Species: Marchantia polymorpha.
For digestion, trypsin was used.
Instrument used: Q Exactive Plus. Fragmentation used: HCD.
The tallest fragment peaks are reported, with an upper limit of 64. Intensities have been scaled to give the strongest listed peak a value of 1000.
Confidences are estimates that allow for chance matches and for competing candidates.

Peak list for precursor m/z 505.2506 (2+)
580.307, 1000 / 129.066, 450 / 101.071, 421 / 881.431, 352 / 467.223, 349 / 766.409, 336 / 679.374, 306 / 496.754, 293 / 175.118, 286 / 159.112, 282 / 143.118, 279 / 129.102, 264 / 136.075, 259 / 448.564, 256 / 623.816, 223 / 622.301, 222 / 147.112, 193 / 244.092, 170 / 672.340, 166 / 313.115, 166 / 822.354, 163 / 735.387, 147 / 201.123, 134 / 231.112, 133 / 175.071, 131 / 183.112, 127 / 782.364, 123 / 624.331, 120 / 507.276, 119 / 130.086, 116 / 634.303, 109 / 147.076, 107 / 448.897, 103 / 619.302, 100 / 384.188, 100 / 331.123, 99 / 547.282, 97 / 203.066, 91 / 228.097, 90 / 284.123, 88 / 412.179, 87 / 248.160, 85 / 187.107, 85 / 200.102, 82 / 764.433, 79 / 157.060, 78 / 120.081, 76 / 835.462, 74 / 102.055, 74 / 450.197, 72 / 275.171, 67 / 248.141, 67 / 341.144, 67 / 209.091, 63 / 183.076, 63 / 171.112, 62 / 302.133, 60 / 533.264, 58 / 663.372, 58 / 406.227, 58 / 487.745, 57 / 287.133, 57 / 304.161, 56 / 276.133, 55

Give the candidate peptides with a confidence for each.
GADSVIYER (high)

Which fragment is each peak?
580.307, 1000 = y(4) / 129.066, 450 = b(2) / 101.071, 421 = a(2) / 881.431, 352 = y(7) / 467.223, 349 = y(3) / 766.409, 336 = y(6) / 679.374, 306 = y(5) / 496.754, 293 = unknown / 175.118, 286 = y(1) / 159.112, 282 = internal-SV-28 / 143.118, 279 = unknown / 129.102, 264 = unknown / 136.075, 259 = imm. Y / 448.564, 256 = unknown / 623.816, 223 = unknown / 622.301, 222 = unknown / 147.112, 193 = unknown / 244.092, 170 = b(3) / 672.340, 166 = unknown / 313.115, 166 = b(4)-18 / 822.354, 163 = unknown / 735.387, 147 = unknown / 201.123, 134 = unknown / 231.112, 133 = unknown / 175.071, 131 = internal-DS-28 / 183.112, 127 = unknown / 782.364, 123 = unknown / 624.331, 120 = unknown / 507.276, 119 = unknown / 130.086, 116 = unknown / 634.303, 109 = unknown / 147.076, 107 = unknown / 448.897, 103 = unknown / 619.302, 100 = unknown / 384.188, 100 = unknown / 331.123, 99 = b(4) / 547.282, 97 = unknown / 203.066, 91 = internal-DS / 228.097, 90 = unknown / 284.123, 88 = internal-DSV-18 / 412.179, 87 = b(5)-18 / 248.160, 85 = unknown / 187.107, 85 = internal-SV / 200.102, 82 = unknown / 764.433, 79 = unknown / 157.060, 78 = unknown / 120.081, 76 = unknown / 835.462, 74 = unknown / 102.055, 74 = imm. E / 450.197, 72 = y(3)-17 / 275.171, 67 = unknown / 248.141, 67 = unknown / 341.144, 67 = unknown / 209.091, 63 = unknown / 183.076, 63 = unknown / 171.112, 62 = unknown / 302.133, 60 = internal-DSV / 533.264, 58 = unknown / 663.372, 58 = unknown / 406.227, 58 = unknown / 487.745, 57 = unknown / 287.133, 57 = y(2)-17 / 304.161, 56 = y(2) / 276.133, 55 = unknown

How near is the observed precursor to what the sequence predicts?
By calculation the m/z is 505.2511, which means an error of -1.0 ppm.